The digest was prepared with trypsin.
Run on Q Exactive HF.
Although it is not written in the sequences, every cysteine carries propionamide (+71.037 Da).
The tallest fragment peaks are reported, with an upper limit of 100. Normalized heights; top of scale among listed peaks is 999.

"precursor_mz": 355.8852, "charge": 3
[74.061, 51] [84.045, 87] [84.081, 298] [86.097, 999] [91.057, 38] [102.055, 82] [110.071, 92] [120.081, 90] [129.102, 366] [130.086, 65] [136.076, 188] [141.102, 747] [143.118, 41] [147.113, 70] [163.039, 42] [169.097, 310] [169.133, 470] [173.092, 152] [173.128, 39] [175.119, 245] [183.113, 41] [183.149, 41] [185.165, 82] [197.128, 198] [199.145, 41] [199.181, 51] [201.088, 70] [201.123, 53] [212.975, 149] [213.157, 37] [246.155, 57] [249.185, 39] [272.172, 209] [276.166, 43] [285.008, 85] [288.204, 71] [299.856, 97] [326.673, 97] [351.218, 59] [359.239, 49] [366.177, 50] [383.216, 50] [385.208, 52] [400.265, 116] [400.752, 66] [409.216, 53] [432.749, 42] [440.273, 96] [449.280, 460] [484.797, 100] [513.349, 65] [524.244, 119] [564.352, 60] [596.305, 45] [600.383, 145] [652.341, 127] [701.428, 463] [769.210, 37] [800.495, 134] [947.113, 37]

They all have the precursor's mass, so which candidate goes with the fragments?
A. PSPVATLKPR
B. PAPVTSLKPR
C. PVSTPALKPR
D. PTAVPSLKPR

(B)
For the b and y ions, the match counts are 5 for A, 12 for B, 7 for C and 6 for D.

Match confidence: very strong
Assigned peaks: 175.12 = y1 +R | 272.17 = y2 +P | 400.27 = y3 +K | 513.35 = y4 +L | 600.38 = y5 +S | 701.43 = y6 +T | 351.22 = y6++ | 800.50 = y7 +V | 400.75 = y7++ | 449.28 = y8++ +P | 299.86 = y8+++ | 484.80 = y9++ +A | 169.10 = b2 +PA | 440.27 = y8-H2O++ | 141.10 = a2 | 169.13 = int. PV-CO | 173.13 = int. VT-CO | 183.11 = int. VT-H2O | 197.13 = int. PV | 201.12 = int. VT | 385.21 = int. PVTS | 74.06 = imm. T | 84.08 = imm. K-NH3 | 86.10 = imm. L/I